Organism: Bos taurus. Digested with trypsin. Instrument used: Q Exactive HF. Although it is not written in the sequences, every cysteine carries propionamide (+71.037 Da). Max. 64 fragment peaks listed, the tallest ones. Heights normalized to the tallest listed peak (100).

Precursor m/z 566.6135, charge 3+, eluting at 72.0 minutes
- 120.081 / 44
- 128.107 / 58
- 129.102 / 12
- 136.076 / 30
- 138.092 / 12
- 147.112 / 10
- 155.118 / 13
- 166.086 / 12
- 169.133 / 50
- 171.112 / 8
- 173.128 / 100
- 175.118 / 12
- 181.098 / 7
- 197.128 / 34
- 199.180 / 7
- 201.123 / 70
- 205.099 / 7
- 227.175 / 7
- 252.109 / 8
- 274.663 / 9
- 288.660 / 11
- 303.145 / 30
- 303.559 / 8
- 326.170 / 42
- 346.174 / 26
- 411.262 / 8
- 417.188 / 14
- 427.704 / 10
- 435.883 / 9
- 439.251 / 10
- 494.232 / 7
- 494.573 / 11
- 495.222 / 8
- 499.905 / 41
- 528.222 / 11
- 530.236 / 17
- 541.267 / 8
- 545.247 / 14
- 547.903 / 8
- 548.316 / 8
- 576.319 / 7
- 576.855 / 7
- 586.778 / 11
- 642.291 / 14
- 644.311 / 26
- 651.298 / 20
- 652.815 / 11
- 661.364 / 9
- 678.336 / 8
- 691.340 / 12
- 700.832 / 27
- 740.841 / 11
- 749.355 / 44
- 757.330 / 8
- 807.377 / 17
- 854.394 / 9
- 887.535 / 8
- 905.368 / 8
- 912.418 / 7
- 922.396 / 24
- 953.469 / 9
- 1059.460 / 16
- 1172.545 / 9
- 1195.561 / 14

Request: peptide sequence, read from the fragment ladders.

The precursor sits at m/z 566.6135 with charge 3+, so the neutral mass is 1696.819 Da.

y ions, from the C-terminus, starting at water plus a proton (19.018):
y1 166.086: +147.068 = F
y2 303.145: +137.059 = H
y3 417.188: +114.043 = N
y4 545.247: +128.059 = Q
y5 644.311: +99.064 = V
y6 807.377: +163.066 = Y
y7 922.396: +115.019 = D
y8 1059.460: +137.064 = H
y9 1172.545: +113.085 = L/I
Delta mass, final y ion to intact peptide (MH+): 525.28 = residues left unassigned

That gives <525.28>LHDYVQNHF; these steps do not settle the rest. L is written for L/I.

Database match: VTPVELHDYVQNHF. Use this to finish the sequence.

- VTPVE: calculated 525.280, observed 525.28
Calculated mass 1696.821 Da; observed 1696.819 Da.

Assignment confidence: 99%
Fragment matches:
ion	m/z
immonium F	120.081
immonium Y	136.076
y1	166.086
int(PV-CO)	169.133
a2	173.128
int(PV)	197.128
b2	201.123
int(NH)	252.109
y2	303.145
int(PVE)	326.170
y3	417.188
int(ELHD)	495.222
y12+++	499.905
y4-NH3	528.222
y8++	530.236
y4	545.247
y9++	586.778
y10-H2O++	642.291
y5	644.311
y10++	651.298
int(PVELHD)	691.340
y11++	700.832
y12-NH3++	740.841
y12++	749.355
y6	807.377
y7-NH3	905.368
y7	922.396
y8	1059.460
y9	1172.545